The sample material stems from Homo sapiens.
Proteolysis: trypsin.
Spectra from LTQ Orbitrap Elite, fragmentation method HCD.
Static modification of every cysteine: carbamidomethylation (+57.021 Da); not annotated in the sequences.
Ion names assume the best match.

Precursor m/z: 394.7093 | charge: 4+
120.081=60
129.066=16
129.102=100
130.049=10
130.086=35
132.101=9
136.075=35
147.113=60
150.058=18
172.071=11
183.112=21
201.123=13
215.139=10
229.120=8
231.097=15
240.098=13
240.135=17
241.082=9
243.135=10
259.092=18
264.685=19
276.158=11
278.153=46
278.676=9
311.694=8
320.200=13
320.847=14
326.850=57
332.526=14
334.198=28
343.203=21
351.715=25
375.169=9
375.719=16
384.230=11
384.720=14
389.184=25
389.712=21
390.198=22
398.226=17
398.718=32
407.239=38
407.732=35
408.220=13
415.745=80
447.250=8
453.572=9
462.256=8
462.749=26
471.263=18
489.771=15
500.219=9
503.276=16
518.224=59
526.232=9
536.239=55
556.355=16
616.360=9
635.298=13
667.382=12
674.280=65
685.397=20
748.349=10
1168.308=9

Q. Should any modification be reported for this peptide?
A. No, nothing to report.

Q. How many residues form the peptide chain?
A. Number of residues: 13.

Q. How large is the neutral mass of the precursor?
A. The calculation (m/z − 1.00728) × 4 returns 1574.808 Da.

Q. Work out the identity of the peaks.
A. 129.102: y_1-H2O; 147.113: y_1; 518.224: y_4-H2O; 536.239: y_4; 278.153: y_2; 407.239: b_7^2; 130.086: y_1-NH3; 398.718: b_7-NH3^2; 334.198: b_6-H2O^2; 462.749: b_8-NH3^2; 389.184: y_3-H2O; 343.203: b_6^2; 685.397: b_6; 471.263: b_8^2; 398.226: b_7-H2O^2; 556.355: b_5; 635.298: y_5; 667.382: b_6-H2O; 278.676: b_5^2; 462.256: b_8-H2O^2

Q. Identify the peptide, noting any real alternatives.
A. SKRALEQQVEEMK, secure

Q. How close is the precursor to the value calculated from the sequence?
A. Calc. m/z 394.7094, error -0.3 ppm.

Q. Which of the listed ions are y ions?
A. y1, y2, y4 and y5.